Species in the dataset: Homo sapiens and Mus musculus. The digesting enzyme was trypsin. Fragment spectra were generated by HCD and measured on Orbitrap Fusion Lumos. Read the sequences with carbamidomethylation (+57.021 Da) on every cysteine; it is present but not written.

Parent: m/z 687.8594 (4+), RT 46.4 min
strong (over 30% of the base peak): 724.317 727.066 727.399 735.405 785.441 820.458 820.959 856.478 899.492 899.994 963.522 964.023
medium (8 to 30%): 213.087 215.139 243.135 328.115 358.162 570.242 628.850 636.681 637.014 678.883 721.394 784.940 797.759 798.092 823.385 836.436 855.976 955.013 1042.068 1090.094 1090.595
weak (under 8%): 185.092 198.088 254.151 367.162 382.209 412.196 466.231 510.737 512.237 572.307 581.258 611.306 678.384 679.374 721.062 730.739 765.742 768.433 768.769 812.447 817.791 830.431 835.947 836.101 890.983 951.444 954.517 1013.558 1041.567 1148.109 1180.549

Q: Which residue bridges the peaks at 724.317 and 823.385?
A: It works out to 99.068, which fits valine (V) (residue mass 99.068).

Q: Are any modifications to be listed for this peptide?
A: No.

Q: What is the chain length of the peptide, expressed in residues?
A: It has 25 residues.

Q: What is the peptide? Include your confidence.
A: LEDPDPGVQSAAVNVICELARRNPK (99%)

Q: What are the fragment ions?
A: y9^2 = 572.31, y10^2 = 628.85, y11^2 = 678.38, y12^2 = 735.41, y13^2 = 784.94, y14^2 = 820.46, y15^2 = 855.98, y16^2 = 899.49, y17^2 = 963.52, y19^2 = 1041.57, y20^2 = 1090.09, y20^3 = 727.07, y22^3 = 797.76, y23^3 = 836.10, b2 = 243.14, b3 = 358.16, b5 = 570.24, b7 = 724.32, b8 = 823.39, b9 = 951.44, b12 = 1180.55, y16-NH3^2 = 890.98, y17-H2O^2 = 954.52, y17-NH3^2 = 955.01, a2 = 215.14, internal DP-CO = 185.09, internal DP = 213.09, internal PGV = 254.15, internal DPD = 328.12, internal PDPG = 367.16, internal PGVQ = 382.21, internal PDPGV = 466.23, y11^2 M+1 = 678.88, y20^3 M+1 = 727.40, y13^2 M+1 = 785.44, y22^3 M+1 = 798.09, y14^2 M+1 = 820.96, y23^3 M+1 = 836.44, y15^2 M+1 = 856.48, y16^2 M+1 = 899.99, y17^2 M+1 = 964.02, y19^2 M+1 = 1042.07, y20^2 M+1 = 1090.60